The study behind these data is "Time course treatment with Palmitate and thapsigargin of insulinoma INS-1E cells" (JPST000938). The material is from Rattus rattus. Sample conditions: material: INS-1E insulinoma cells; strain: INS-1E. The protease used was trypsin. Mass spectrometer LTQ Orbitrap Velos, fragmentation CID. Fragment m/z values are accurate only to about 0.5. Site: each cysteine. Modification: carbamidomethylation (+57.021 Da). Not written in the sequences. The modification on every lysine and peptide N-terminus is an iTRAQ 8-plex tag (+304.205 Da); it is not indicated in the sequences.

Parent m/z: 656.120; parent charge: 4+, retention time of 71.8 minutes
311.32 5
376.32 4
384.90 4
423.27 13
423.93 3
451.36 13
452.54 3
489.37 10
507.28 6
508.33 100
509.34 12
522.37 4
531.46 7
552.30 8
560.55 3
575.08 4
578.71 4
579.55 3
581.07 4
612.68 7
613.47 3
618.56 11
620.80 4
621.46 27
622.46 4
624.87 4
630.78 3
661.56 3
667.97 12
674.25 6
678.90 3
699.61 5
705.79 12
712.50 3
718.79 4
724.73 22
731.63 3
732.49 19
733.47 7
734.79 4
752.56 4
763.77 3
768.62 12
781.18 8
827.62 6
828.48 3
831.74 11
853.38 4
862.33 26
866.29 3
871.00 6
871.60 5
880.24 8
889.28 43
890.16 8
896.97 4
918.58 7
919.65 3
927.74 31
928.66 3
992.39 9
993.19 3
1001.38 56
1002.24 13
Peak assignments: 451.36 [y1 +K], 508.33 [y2 +G], 621.46 [y3 +L], 768.62 [y4 +F], 724.73 [y10++], 781.18 [y11++ +L], 831.74 [y12++ +T], 889.28 [y13++ +D], 376.32 [b1 +A], 489.37 [b2 +I], 618.56 [b3 +E], 732.49 [b4 +N], 423.27 [b5++ +I], 871.00 [b13++], 927.74 [b14++ +L], 1001.38 [b15++ +F], 880.24 [y13-H2O++], 452.54 [y1 iso1], 509.34 [y2 iso1], 622.46 [y3 iso1], 733.47 [b4 iso1]
Putative IDs: {"AIENIDTLTNLESLFLGK and a sodium ion in place of a proton (+21.982 Da), position not fixed by the fragments": "strong, 90%"}